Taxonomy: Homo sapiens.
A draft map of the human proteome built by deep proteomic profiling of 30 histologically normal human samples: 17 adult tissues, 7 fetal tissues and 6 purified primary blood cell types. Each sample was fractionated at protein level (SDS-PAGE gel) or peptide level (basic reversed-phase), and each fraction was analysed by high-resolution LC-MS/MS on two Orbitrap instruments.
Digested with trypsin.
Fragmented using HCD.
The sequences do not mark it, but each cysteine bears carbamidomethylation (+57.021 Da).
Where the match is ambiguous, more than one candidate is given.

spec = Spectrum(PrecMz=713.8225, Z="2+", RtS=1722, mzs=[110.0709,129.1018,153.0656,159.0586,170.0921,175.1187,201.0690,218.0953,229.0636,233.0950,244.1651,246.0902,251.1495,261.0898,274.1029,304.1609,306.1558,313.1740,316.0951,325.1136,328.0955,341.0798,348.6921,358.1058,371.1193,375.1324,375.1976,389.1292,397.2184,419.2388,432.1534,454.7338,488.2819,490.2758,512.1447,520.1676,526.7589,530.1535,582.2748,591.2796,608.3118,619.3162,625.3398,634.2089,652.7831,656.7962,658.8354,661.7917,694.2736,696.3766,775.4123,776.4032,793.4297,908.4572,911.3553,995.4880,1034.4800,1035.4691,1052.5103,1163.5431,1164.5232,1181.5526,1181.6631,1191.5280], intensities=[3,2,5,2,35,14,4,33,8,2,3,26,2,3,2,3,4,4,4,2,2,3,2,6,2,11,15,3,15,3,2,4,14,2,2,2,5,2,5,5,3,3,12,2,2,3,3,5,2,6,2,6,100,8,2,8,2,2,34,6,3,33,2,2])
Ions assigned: y1 +R (175.1187) | y2 +E (304.1609) | y3 +A (375.1976) | y4 +I (488.2819) | y5 +H (625.3398) | y6 +A (696.3766) | y6²⁺ (348.6921) | y7 +P (793.4297) | y7²⁺ (397.2184) | y8 +D (908.4572) | y8²⁺ (454.7338) | y9 +S (995.4880) | y10 +G (1052.5103) | y10²⁺ (526.7589) | y11 +E (1181.5526) | y11²⁺ (591.2796) | y12²⁺ +M (656.7962) | b2 +NM (246.0902) | b3 +E (375.1324) | b4 +G (432.1534) | b6 +SD (634.2089) | y5-NH3 (608.3118) | y7-H2O (775.4123) | y7-NH3 (776.4032) | y11-H2O (1163.5431) | y11-NH3 (1164.5232) | y11-H2O²⁺ (582.2748) | b2-NH3 (229.0636) | b3-NH3 (358.1058) | a2 (218.0953) | int(ME-CO) (233.0950) | int(HI) (251.1495) | int(ME) (261.0898) | int(EGS) (274.1029) | int(PAH) (306.1558) | int(EGSD) (389.1292) | int(PAHI) (419.2388) | int(PAHIA) (490.2758) | int(PAHIAE) (619.3162) | imm H (110.0709)
Likeliest peptide: NMEGSDPAHIAER, firm
Modifications: none | Chemical formula: C57H91N19O22S | Theoretical neutral mass: 1425.6307 Da | Precursor mass error: -0.2 ppm | Intensity explained: 81% | Bond coverage: 12 of 12 | Taxon: Homo sapiens | Order taken from the database: none